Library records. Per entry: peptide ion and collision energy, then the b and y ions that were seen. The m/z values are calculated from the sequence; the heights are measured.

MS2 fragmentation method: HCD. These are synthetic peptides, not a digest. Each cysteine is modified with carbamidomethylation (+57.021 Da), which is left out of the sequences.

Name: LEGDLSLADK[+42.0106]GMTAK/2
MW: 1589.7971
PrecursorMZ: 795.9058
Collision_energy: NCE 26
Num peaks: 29
147.113 60 y1
218.150 70 y2
243.134 400 b2
300.155 90 b3
319.198 160 y3
415.182 430 b4
450.238 70 y4
488.760 20 y9^2
507.260 250 y5
528.266 120 b5
532.276 10 y10^2
588.818 20 y11^2
615.298 100 b6
674.842 40 y13^2
677.365 290 y6
728.383 50 b7
739.364 40 y14^2
792.392 440 y7
799.420 30 b8
863.429 899 y8
914.447 30 b9
976.513 539 y9
1063.545 999 y10
1084.552 10 b10
1176.629 250 y11
1272.614 10 b12
1291.656 70 y12
1348.678 450 y13
1477.720 40 y14

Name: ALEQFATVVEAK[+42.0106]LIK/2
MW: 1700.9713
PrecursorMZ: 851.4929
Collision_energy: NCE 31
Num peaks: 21
147.113 110 y1
185.128 490 b2
260.197 80 y2
314.171 260 b3
373.281 160 y3
442.230 220 b4
543.386 210 y4
589.298 190 b5
614.424 300 y5
660.335 70 b6
743.466 370 y6
761.383 40 b7
842.535 919 y7
860.451 30 b8
941.603 500 y8
959.520 20 b9
1042.651 919 y9
1113.688 999 y10
1260.756 599 y11
1388.815 130 y12
1517.857 50 y13

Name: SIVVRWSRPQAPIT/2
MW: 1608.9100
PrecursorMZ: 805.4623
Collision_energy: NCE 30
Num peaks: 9
201.123 666 b2
300.192 666 b3
330.202 999 y3
555.361 333 b5
626.351 666 y6
640.865 333 b11^2
745.933 666 b13^2
984.574 333 b8
1055.563 666 y9

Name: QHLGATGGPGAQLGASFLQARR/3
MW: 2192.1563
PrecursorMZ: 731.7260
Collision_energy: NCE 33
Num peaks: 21
175.119 90 y1
266.125 130 b2
379.209 90 b3
503.283 20 y9^2
507.267 20 b5
530.316 10 y4
559.825 20 y10^2
623.854 20 y11^2
665.337 20 b7
687.884 20 y13^2
722.358 30 b8
736.410 110 y14^2
764.921 90 y15^2
793.432 270 y16^2
843.955 300 y17^2
877.500 20 y7
879.474 140 y18^2
907.985 999 y19^2
947.469 20 b11
964.527 889 y20^2
1005.559 30 y9

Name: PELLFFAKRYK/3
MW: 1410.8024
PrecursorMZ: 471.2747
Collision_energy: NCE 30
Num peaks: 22
147.113 240 y1
227.103 599 b2
297.690 40 y4^2
310.176 150 y2
333.208 100 y5^2
340.187 360 b3
406.742 190 y6^2
453.271 210 b4
466.277 210 y3
480.277 430 y7^2
536.819 480 y8^2
551.824 20 b9^2
593.361 869 y9^2
594.372 480 y4
600.339 150 b5
633.356 20 b10^2
657.882 999 y10^2
665.409 549 y5
747.408 30 b6
812.478 360 y6
959.546 999 y7
1072.630 70 y8

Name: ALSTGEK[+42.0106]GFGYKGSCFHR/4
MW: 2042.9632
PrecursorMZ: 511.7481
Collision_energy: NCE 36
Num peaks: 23
175.119 300 y1
185.128 370 b2
272.160 30 b3
312.178 100 y2
382.169 70 y6^2
446.216 210 y7^2
459.246 110 y3
495.907 80 y12^3
527.748 70 y8^2
556.259 300 y9^2
619.277 100 y4
629.793 270 y10^2
658.304 809 y11^2
706.309 130 y5
743.356 460 y12^2
763.330 999 y6
807.878 90 y13^2
836.388 500 y14^2
891.425 310 y7
1054.489 70 y8
1111.510 240 y9
1258.579 40 y10
1315.600 100 y11